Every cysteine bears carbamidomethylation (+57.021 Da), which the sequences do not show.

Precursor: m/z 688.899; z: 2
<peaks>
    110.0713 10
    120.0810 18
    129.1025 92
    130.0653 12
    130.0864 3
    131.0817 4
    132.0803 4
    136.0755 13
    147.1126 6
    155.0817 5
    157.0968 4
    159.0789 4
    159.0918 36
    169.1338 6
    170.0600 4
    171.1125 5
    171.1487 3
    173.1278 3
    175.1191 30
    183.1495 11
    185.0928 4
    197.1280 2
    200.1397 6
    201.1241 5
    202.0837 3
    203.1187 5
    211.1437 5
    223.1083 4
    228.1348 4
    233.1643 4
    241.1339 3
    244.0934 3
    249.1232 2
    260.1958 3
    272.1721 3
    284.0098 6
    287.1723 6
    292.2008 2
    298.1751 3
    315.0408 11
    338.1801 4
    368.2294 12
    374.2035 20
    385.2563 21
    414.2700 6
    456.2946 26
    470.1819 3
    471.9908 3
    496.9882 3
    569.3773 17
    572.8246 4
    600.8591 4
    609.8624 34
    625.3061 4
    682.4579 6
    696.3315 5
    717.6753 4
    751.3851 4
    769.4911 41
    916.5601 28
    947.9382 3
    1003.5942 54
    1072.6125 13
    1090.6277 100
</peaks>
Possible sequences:
1) SAKSSFSLLAPIR, probability 0.99
Modifications: none
Molecular formula: C62H105N17O18
Intensity explained: 60%
Bonds covered: 10 of 12
Source protein: Phosphatidylinositol polyphosphate 5-phosphatase type IV (INPP5E, Q9NRR6)
Organism: Homo sapiens
Observed mass: 1375.783 Da
Marked peaks: 120.0810 immonium F | 131.0817 a2 | 159.0789 b2 | 173.1278 internal SL-CO | 175.1191 y1 | 183.1495 internal PI-CO | 200.1397 internal AK | 201.1241 internal SL | 211.1437 internal PI | 287.1723 b3 | 368.2294 y3-NH3 | 374.2035 b4 | 385.2563 y3 | 456.2946 y4 | 569.3773 y5 | 600.8591 y11-H2O(2+) | 609.8624 y11(2+) | 682.4579 y6 | 769.4911 y7 | 916.5601 y8 | 1003.5942 y9 | 1072.6125 y10-H2O | 1090.6277 y10

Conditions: Species: Homo sapiens. Cleavage enzyme: trypsin. Peptide fragmentation: HCD.